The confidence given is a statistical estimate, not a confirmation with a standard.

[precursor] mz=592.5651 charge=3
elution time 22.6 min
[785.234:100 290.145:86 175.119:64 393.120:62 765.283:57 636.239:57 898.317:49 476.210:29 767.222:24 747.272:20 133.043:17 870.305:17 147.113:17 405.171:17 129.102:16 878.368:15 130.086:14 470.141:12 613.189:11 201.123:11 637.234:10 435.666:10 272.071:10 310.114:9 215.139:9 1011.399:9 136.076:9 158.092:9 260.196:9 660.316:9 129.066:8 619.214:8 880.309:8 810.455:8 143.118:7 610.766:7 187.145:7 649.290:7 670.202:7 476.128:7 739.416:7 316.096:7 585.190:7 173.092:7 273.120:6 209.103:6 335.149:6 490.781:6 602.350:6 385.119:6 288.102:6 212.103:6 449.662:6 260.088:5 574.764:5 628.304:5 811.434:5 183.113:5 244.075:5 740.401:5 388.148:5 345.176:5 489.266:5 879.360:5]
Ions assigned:
m/z 175.119: y1 +R
m/z 290.145: y2 +D
m/z 405.171: y3 +D
m/z 476.210: y4 +A
m/z 636.239: y5 +C[Carbamidomethyl]
m/z 765.283: y6 +E
m/z 878.368: y7 +L
m/z 316.096: b2 +[Delta:H(2)C(2)]-EC[Carbamidomethyl]
m/z 476.128: b3 +C[Carbamidomethyl]
m/z 613.189: b4 +H
m/z 670.202: b5 +G
m/z 785.234: b6 +D
m/z 393.120: b6 2+
m/z 898.317: b7 +L
m/z 449.662: b7 2+
m/z 1011.399: b8 +L
m/z 158.092: y1-NH3
m/z 273.120: y2-NH3
m/z 388.148: y3-NH3
m/z 619.214: y5-NH3
m/z 310.114: y5-NH3 2+
m/z 747.272: y6-H2O
m/z 767.222: b6-H2O
m/z 880.309: b7-H2O
m/z 288.102: a2
m/z 585.190: a4
m/z 470.141: int. C[Carbamidomethyl]HGD
m/z 133.043: C(cam) immonium
Suggested sequence: [Delta:H(2)C(2)]-EC[Carbamidomethyl]C[Carbamidomethyl]HGDLLEC[Carbamidomethyl]ADDR
Confidence in the match: fairly high, 90%
Mods: an acetaldehyde adduct on the N-terminus, carbamidomethylation on C2, carbamidomethylation on C3 and carbamidomethylation on C10 | Theoretical neutral mass: 1774.6709 Da | Mass error: +1.4 ppm | Matched intensity: 72% | Cleavages seen: 12 of 13 | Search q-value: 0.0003 | Stretches of unproven order: E1-C2

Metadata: The analysed material came from Plasmodium falciparum 3D7. Experimental condition: material: asexual blood-stage parasites (saponin-isolated); extract: anti-HA immunoprecipitate. Enzymatic digestion was performed using trypsin. Mass spectrometer: Q Exactive HF. Fragmentation method: HCD.